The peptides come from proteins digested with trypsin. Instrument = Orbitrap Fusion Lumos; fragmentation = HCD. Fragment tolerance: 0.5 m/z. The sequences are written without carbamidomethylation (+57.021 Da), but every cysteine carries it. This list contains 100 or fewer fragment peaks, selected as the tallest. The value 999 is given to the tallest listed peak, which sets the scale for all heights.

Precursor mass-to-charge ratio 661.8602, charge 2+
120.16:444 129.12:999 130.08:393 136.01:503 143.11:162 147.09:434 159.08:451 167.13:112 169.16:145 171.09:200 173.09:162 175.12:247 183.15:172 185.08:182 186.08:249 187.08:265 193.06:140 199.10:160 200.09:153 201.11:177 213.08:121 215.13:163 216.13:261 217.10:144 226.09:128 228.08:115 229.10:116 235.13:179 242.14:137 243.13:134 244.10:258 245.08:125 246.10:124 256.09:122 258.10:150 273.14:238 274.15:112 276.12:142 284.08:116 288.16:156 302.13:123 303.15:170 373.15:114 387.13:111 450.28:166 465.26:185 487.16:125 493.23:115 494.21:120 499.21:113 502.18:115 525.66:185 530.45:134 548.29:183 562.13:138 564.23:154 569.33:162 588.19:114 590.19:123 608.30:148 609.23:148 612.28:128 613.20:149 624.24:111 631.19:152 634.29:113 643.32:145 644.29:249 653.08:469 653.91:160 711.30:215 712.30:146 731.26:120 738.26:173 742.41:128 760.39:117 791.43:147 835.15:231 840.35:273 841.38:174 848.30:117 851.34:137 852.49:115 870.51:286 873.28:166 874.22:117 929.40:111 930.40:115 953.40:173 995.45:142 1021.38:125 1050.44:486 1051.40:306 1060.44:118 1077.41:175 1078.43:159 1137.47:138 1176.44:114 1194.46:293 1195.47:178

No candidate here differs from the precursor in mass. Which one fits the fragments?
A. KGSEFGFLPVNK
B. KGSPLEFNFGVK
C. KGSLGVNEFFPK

Final answer: B, KGSPLEFNFGVK.

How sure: high
Fragment annotation: 120.16 = immonium F | 129.12 = y1-H2O | 147.09 = y1 | 186.08 = b2 | 228.08 = y2-H2O | 229.10 = y2-NH3 | 246.10 = y2 | 256.09 = b3-NH3 | 273.14 = b3 | 303.15 = y3 | 450.28 = y4 | 465.26 = b5-H2O | 564.23 = y5 | 612.28 = b6 | 653.08 = parent-H2O++ | 711.30 = y6 | 840.35 = y7 | 841.38 = y7 M+1 | 873.28 = b8 | 874.22 = b8 M+1 | 953.40 = y8 | 1050.44 = y9 | 1051.40 = y9 M+1 | 1060.44 = b10-NH3 | 1077.41 = b10 | 1137.47 = y10 | 1176.44 = b11 | 1194.46 = y11 | 1195.47 = y11 M+1